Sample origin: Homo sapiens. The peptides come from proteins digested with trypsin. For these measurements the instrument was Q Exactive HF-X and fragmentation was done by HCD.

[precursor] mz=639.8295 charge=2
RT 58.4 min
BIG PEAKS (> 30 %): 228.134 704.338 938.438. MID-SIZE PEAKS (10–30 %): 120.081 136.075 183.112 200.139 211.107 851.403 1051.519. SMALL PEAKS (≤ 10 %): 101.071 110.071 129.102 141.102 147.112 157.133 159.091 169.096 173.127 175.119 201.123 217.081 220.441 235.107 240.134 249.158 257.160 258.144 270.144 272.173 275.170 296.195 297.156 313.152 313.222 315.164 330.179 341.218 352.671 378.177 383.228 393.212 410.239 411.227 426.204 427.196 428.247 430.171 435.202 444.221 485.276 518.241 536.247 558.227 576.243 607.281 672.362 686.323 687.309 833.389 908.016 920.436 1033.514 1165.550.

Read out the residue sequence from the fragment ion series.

The precursor appears at m/z 639.8295 with charge 2+; its neutral mass is 1277.644 Da.

Stepping through the y ions from the C-terminus, beginning from water plus a proton (19.018):
y1 147.112: +128.094 = K
y2 275.170: +128.058 = Q
y3 378.177: +103.007 = C
y4 435.202: +57.025 = G
y5 536.247: +101.045 = T
y6 607.281: +71.034 = A
y7 704.338: +97.057 = P
y8 851.403: +147.065 = F
y9 938.438: +87.035 = S
y10 1051.519: +113.081 = L/I
y11 1165.550: +114.031 = N
Subtracting the last y ion from MH+: 113.10 = L/I

b series (read from the N-terminus; start 1.007, a proton):
b2 228.134: +227.127 = a gap that fits A + R, or L/I + N, or Q + V (order open)
b3 341.218: +113.084 = L/I
b4 428.247: +87.029 = S
b6 672.362: +244.115 = a gap that fits F + P, or L/I + M (order open)

Sequence matched: LNISFPATGCQK (theoretical mass 1277.644 Da). Telling L from I takes more than these masses.

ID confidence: confident, 99%
Annotated peaks:
147.11: y1+
275.17: y2+
378.18: y3+
435.20: y4+
536.25: y5+
607.28: y6+
704.34: y7+
352.67: y7++
851.40: y8+
426.20: y8++
938.44: y9+
1051.52: y10+
1165.55: y11+
228.13: b2+
341.22: b3+
428.25: b4+
672.36: b6+
129.10: y1-H2O+
257.16: y2-H2O+
258.14: y2-NH3+
518.24: y5-H2O+
686.32: y7-H2O+
687.31: y7-NH3+
833.39: y8-H2O+
920.44: y9-H2O+
1033.51: y10-H2O+
211.11: b2-NH3+
410.24: b4-H2O+
411.23: b4-NH3+
200.14: a2+
313.22: a3+
141.10: int PA-CO
169.10: int PA
173.13: int IS-CO
183.11: int IS-H2O
201.12: int IS
235.11: int SF
270.14: int PAT
297.16: int NIS-H2O
315.16: int NIS
430.17: int PATGC
558.23: int PATGCQ
101.07: imm. Q
120.08: imm. F